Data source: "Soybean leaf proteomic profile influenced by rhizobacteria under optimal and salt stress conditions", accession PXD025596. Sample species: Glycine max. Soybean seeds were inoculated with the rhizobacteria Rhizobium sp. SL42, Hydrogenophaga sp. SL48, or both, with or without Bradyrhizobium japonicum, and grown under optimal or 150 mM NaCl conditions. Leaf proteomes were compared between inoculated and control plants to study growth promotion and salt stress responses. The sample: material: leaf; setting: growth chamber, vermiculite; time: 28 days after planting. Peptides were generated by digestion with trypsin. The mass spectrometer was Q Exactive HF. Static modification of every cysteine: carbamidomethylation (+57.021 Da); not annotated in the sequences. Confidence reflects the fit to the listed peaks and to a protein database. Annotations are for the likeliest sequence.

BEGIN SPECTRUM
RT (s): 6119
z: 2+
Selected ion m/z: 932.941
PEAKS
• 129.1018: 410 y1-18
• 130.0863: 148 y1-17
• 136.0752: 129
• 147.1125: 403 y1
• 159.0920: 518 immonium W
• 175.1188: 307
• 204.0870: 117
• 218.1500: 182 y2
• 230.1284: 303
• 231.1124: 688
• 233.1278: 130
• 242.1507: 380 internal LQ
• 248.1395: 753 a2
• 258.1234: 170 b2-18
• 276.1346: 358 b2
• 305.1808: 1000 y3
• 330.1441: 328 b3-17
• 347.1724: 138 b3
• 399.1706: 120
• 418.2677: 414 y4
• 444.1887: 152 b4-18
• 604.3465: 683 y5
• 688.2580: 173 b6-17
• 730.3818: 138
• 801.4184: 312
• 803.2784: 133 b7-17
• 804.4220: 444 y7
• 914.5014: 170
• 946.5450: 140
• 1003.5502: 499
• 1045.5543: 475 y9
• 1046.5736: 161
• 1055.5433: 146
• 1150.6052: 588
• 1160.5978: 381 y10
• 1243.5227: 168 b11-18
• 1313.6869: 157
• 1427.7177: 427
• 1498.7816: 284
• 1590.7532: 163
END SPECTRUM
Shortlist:
  QFADNEDLQAEWLSAK	firm, 99%
PTMs: none; Intensity explained: 61%; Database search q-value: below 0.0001; Observed mass: 1863.867 Da